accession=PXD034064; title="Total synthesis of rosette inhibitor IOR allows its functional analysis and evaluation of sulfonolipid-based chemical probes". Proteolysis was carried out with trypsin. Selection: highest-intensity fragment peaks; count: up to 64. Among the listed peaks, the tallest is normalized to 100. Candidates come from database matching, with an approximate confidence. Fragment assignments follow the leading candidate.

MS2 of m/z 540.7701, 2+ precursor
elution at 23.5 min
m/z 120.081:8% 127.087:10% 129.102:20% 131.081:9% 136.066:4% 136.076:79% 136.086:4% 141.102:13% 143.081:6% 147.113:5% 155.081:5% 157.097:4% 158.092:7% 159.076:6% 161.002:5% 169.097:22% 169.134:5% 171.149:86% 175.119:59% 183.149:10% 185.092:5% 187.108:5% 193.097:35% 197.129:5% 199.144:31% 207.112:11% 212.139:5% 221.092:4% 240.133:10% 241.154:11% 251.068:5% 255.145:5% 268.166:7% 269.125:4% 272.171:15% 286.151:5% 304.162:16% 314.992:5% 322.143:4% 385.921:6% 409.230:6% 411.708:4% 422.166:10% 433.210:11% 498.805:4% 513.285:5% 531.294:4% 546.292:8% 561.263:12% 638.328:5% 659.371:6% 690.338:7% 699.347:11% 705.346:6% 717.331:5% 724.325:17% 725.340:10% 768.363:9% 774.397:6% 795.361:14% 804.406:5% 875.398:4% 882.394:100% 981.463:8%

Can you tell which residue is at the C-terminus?
Arginine (R)

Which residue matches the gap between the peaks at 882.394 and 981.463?
Measured gap 99.069 versus residue mass 99.068: a match to valine (V).

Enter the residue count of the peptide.
The peptide has 9 residues.

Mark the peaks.
y1 +R (175.119), y2 +E (304.162), y4 +QE (561.263), y5 +Y (724.325), y6 +A (795.361), y7 +S (882.394), y8 +V (981.463), b2 +VV (199.144), y1-NH3 (158.092), y2-H2O (286.151), b3-H2O (268.166), a2 (171.149), internal SA-CO (131.081), internal SA (159.076), internal VS-H2O (169.097), internal VS (187.108), Y immonium (136.076)

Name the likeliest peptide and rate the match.
  VVSAYQEER, 99%

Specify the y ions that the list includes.
y1, y2, y4, y5, y6, y7 and y8.